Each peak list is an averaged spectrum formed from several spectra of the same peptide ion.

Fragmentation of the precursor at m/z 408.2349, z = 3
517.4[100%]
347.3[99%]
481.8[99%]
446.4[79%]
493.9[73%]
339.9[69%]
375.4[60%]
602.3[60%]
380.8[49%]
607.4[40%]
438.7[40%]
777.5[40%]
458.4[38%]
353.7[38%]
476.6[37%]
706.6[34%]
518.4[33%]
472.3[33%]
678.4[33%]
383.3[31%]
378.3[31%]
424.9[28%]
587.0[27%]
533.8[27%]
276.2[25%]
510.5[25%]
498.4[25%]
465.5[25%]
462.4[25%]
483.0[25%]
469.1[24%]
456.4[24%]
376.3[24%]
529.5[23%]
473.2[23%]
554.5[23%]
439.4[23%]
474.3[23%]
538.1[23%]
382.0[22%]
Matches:
1) VQHEIVAVATR (0.99)
Cleavages seen: 7 of 10; Order taken from the database: H3-I5, T10-R11
Fragment assignments:
276.2,y2
347.3,y3
353.7,b6²⁺
375.4,y10³⁺
438.7,b8²⁺
446.4,y4
465.5,b9-H2O²⁺
498.4,y9²⁺
517.4,y5
518.4,y5 iso1
607.4,b5
777.5,b7

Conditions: The sample was obtained from Schizosaccharomyces pombe. Peptide fragmentation: CID. The fragment scans are low resolution (about ±0.5 m/z).